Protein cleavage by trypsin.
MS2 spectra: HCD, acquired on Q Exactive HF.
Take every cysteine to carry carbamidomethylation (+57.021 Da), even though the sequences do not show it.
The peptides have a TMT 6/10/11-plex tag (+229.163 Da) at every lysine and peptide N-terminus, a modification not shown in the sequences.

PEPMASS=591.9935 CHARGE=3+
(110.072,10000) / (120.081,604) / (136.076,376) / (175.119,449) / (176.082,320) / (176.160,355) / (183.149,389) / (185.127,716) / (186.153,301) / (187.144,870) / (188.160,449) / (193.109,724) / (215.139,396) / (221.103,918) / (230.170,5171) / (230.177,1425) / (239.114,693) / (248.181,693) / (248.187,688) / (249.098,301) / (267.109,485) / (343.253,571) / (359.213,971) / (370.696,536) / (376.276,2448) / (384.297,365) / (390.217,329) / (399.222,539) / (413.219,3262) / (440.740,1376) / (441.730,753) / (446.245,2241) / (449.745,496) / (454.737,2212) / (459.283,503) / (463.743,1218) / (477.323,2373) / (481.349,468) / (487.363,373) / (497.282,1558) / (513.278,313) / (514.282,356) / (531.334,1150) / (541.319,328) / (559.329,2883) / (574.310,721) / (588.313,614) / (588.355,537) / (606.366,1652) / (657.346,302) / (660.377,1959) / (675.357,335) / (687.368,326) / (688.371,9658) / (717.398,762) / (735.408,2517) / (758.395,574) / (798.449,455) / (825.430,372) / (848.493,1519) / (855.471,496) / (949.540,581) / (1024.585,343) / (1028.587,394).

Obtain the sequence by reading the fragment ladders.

The precursor is at m/z 591.9935, its charge is 3+, and its neutral mass is 1772.959 Da.

y series (read from the C-terminus; start 19.018, water plus a proton):
y1 376.276: +357.258 = K(+229.16)
y2 477.323: +101.047 = T
y3 606.366: +129.043 = E
y4 735.408: +129.042 = E
y5 848.493: +113.085 = L/I
y6 949.540: +101.047 = T
MH+ minus the last y ion: 824.43 = an unresolved gap

Take a proton (1.007) as the start and read the b series from the N-terminus:
b1 359.213: +358.206 = E with the terminal +229.16
b2 446.245: +87.032 = S
b3 559.329: +113.084 = L/I
b4 688.371: +129.042 = E
b5 825.430: +137.059 = H

The matched peptide reads ESLEHTLEETK and has a calculated mass of 1772.956 Da. Caveat: nothing in these steps tells L from I.

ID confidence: almost certain
Peak assignments: Imm-H = 110.072, internal TL-CO = 187.144, internal TL = 215.139, internal HT-H2O = 221.103, whole tag = 230.170, internal HT = 239.114, internal EH-H2O = 249.098, internal EH = 267.109, b1 = 359.213, y1 = 376.276, b5++ = 413.219, b2 = 446.245, b6-H2O++ = 454.737, b6++ = 463.743, y2 = 477.323, a3 = 531.334, b3-H2O = 541.319, b3 = 559.329, y3-H2O = 588.355, y3 = 606.366, a4 = 660.377, b4 = 688.371, y4-H2O = 717.398, y4 = 735.408, b5 = 825.430, y5 = 848.493, y6 = 949.540